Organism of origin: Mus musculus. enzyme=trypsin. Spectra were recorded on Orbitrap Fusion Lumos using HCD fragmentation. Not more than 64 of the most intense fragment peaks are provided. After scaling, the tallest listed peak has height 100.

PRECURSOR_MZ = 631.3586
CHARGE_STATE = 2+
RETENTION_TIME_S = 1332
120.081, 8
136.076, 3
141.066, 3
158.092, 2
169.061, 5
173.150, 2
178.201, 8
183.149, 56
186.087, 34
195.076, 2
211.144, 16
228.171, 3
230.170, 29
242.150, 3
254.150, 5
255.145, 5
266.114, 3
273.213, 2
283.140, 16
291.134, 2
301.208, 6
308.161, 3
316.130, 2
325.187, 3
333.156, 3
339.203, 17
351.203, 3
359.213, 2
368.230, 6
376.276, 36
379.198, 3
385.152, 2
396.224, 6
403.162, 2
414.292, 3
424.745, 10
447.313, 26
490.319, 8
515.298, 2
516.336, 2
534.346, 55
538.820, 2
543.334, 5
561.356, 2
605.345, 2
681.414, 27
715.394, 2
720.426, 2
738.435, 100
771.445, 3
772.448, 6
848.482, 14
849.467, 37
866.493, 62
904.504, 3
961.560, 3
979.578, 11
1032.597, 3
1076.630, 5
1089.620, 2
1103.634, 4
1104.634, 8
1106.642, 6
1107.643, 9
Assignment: ANPIQGFSAK(+229.16)
ID confidence: 99%
Chemical formula: C54[13C]4H93N14[15N]O16
Theoretical neutral mass: 1260.7029 Da
Bonds covered: 8 of 9
Taxon: Mus musculus
Peak assignments: {"120.081": "imm(F)", "158.092": "a2", "169.061": "b2-17", "183.149": "internal PI-28", "186.087": "b2", "211.144": "internal PI", "230.170": "whole tag", "242.150": "internal IQ", "255.145": "a3", "266.114": "b3-17", "283.140": "b3", "325.187": "internal NPI", "333.156": "internal QGF", "339.203": "internal PIQ", "368.230": "a4", "376.276": "y1", "379.198": "b4-17", "396.224": "b4", "424.745": "y6-18(2+)", "447.313": "y2", "516.336": "y3-18", "534.346": "y3", "538.820": "y8(2+)", "681.414": "y4", "720.426": "y5-18", "738.435": "y5", "848.482": "y6-18", "849.467": "y6-17", "866.493": "y6", "961.560": "y7-18", "979.578": "y7", "1076.630": "y8"}